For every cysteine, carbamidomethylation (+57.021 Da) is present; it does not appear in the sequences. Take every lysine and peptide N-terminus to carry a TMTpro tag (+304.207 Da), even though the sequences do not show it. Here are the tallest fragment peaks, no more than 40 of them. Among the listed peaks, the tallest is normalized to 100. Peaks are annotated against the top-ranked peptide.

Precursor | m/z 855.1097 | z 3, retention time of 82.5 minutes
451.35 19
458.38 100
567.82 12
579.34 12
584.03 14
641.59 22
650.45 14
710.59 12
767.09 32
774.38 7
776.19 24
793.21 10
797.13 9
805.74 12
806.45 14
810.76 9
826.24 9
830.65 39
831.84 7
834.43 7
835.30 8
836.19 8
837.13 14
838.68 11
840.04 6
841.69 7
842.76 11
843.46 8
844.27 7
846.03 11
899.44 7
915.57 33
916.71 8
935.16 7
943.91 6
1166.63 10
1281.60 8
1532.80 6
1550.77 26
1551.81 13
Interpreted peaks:
y1	451.35
y6²⁺	458.38
b7²⁺	567.82
y2	579.34
b8²⁺	641.59
y3	650.45
b11-H3PO4²⁺	776.19
y6	915.57
y6 M+1	916.71
b8	1281.60
b11-H3PO4	1550.77
b11-H3PO4 M+1	1551.81
Top candidate: IIESEEEFSS[Phospho]LPPAAQK (prob. 60%); or IIESEEEFS[Phospho]SLPPAAQK (prob. 30%)
Measured neutral mass: 2562.307 Da

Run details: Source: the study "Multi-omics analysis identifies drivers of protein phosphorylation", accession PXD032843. The analysed material came from Mus musculus. The study asks which genetic factors drive protein phosphorylation across genetically diverse mice. Heart, kidney and liver from one male and one female mouse of each of 58 Collaborative Cross strains were profiled for proteins, phosphopeptides and transcripts. Phosphorylation QTL were mapped and mediation analysis identified kinases and other regulators. Each run is a TMT multiplex of many mice. Sample conditions: strain: Collaborative Cross strains (mixed in multiplex); material: kidney; treatment: fasted 6 hours; extract: Fe-NTA phosphopeptide enrichment; multiplexed samples: male and female mice of 58 Collaborative Cross strains plus pooled reference. The peptides come from proteins digested with trypsin. Peptide fragmentation: CID. Fragment m/z values are accurate only to about 0.5.